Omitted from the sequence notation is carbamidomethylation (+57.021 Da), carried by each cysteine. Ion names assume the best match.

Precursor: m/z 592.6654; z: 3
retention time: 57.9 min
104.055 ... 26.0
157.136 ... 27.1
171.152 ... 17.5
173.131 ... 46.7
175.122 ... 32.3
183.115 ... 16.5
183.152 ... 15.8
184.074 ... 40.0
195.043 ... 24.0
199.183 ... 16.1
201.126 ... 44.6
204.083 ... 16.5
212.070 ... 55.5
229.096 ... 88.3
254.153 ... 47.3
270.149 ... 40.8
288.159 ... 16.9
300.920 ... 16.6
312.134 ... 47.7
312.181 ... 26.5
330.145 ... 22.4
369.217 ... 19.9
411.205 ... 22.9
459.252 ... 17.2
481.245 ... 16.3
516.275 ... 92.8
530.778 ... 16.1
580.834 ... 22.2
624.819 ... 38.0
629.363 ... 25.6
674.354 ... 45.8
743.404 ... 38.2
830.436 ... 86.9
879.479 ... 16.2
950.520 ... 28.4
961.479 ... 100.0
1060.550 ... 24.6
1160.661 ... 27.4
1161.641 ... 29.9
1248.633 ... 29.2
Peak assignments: 879.479 y7, 950.520 y8 +A, 1160.661 y10 +PI, 580.834 y10++, 254.153 b3-H2O
Peptide: ASIICAPIATTVFHFK
Est. probability: 50%
Precursor neutral mass: 1774.974 Da

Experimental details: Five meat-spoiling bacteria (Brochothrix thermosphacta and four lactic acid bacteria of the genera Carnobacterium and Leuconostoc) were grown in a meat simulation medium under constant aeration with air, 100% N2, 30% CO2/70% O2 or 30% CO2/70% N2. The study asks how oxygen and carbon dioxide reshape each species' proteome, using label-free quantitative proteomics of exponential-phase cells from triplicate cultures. The sample: material: bacterial cells; medium: meat simulation medium; time: exponential growth phase. Protein cleavage by trypsin. The mass spectrometer used was Q Exactive HF-X, with HCD as the fragmentation method.